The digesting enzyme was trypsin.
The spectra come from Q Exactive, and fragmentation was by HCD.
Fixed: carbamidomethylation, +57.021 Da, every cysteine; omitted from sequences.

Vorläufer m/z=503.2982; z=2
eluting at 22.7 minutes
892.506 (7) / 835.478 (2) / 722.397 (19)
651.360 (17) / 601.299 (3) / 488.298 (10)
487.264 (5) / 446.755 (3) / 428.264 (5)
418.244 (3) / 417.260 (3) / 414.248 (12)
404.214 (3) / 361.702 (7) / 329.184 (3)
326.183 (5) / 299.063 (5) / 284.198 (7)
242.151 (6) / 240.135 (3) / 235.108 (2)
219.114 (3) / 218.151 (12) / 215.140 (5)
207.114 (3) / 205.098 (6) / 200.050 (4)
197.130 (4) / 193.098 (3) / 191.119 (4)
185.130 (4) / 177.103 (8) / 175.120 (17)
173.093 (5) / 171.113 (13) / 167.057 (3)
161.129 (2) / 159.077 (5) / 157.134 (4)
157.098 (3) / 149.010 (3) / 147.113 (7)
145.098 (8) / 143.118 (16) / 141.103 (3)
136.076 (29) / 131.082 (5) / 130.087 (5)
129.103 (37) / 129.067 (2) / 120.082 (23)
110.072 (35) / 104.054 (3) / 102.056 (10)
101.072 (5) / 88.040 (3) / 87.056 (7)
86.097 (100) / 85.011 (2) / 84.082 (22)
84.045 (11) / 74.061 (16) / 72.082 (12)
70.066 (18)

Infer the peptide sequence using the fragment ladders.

The precursor at m/z 503.2982 with charge 2+ has a neutral mass of 1004.582 Da.

y series read C-terminus first; origin at water plus a proton (19.018):
y1 175.120: +156.102 = R
y3 417.260: +242.140 = a gap that could be E + L/I, or K + N
y4 488.298: +71.038 = A
y5 651.360: +163.062 = Y
y6 722.397: +71.037 = A
y7 835.478: +113.081 = L/I
y8 892.506: +57.028 = G
Beyond the last y ion, up to the whole peptide (MH+): 113.08 = L/I

b series, read from the N-terminus, starting from a proton (1.007):
b2 171.113: +170.106 = a gap that could be A + V, or G + L/I
b3 284.198: +113.085 = L/I

Partial sequence: LGLAYA<gap 242.140>R. L = Leu or Ile.

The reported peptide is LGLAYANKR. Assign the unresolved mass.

242.140: NK, 242.138 by calculation
Whole peptide: calculated 1004.577 Da, measured 1004.582.

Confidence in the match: 99%
Peak annotations: 84.082 [immonium K-NH3], 86.097 [immonium L/I], 87.056 [immonium N], 136.076 [immonium Y], 143.118 [a2], 157.134 [internal LA-CO], 171.113 [b2], 175.120 [y1], 185.130 [internal LA], 207.114 [internal AY-CO], 235.108 [internal AY], 242.151 [internal GLA], 284.198 [b3], 326.183 [y5++], 361.702 [y6++], 417.260 [y3], 418.244 [y7++], 446.755 [y8++], 488.298 [y4], 651.360 [y5], 722.397 [y6], 835.478 [y7], 892.506 [y8]